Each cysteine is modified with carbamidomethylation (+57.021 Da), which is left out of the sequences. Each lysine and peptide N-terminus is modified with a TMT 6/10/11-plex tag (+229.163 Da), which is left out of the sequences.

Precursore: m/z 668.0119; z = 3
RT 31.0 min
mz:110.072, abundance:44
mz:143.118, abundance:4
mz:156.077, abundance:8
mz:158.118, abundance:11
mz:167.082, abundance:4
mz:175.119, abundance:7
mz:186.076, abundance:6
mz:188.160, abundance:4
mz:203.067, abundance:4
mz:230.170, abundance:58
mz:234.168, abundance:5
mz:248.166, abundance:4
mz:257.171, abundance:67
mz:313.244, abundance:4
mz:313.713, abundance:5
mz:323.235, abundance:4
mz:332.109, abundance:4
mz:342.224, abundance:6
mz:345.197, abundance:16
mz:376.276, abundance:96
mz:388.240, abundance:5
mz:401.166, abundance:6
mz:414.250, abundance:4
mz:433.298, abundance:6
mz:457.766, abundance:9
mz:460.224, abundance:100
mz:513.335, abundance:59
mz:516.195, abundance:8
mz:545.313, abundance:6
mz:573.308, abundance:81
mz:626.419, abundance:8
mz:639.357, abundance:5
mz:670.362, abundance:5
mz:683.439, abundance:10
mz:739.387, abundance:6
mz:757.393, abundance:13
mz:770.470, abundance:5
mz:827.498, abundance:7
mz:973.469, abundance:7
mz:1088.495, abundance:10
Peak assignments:
376.276 → y1+ +K
513.335 → y2+ +H
257.171 → y2++
626.419 → y3+ +L
313.713 → y3++
683.439 → y4+ +G
342.224 → y4++
770.470 → y5+ +S
827.498 → y6+ +G
414.250 → y6++
457.766 → y7++ +S
345.197 → b1+ +D
460.224 → b2+ +D
573.308 → b3+ +L
670.362 → b4+ +P
757.393 → b5+ +S
973.469 → b7+ +TD
1088.495 → b8+ +D
739.387 → b5-H2O+
545.313 → a3+
203.067 → int. DS
332.109 → int. TDD
401.166 → int. PSTD
516.195 → int. PSTDD
110.072 → immonium H
230.170 → intact tag
Leading candidate: DDLPSTDDSGSGLHK
Probability correct: 99%
Other contenders: nothing close
PTMs: only the fixed ones
Calculated monoisotopic mass: 2001.0057 Da
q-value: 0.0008
Protein match: Zinc finger SWIM domain-containing protein 8 (Zswim8, Q3UHH1)
Protein positions: 697-711
Observed mass: 2001.014 Da

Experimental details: organism=Mus musculus. Conditions of this sample: strain: C57BL/6 background; material: tibialis anterior muscle; health: mixed: healthy and Duchenne muscular dystrophy models; time: 80 weeks of age; multiplexed genotypes: wild type, mdx, mdx52 (3 mice each); fraction: IEF fraction 16. Digestion enzyme: trypsin. The mass spectrometer used was Q Exactive, with HCD as the fragmentation method.